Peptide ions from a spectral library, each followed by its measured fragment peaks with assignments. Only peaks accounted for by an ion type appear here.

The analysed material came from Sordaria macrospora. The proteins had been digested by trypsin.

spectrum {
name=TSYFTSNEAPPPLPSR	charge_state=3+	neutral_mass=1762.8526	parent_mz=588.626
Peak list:
1. (136.076, 17) imm. Y
2. (161.092, 5) a2
3. (167.118, 2) internal PP-CO
4. (175.120, 2) y1
5. (189.088, 7) b2
6. (195.113, 5) internal PP
7. (202.083, 2) internal SN
8. (244.093, 5) internal NE
9. (285.175, 6) y5++
10. (331.124, 2) internal SNE
11. (334.140, 8) b3-H2O
12. (342.177, 3) y3-NH3
13. (352.151, 4) b3
14. (359.205, 12) y3
15. (382.225, 23) y7++
16. (472.288, 2) y4
17. (499.220, 3) b4
18. (569.342, 61) y5
19. (649.371, 5) y6-NH3
20. (666.393, 96) y6
21. (746.414, 4) y7-NH3
22. (763.448, 100) y7
23. (783.325, 3) b7-H2O
24. (801.337, 2) b7
25. (834.475, 7) y8
26. (930.378, 5) b8
}
Estimated probability: 0.99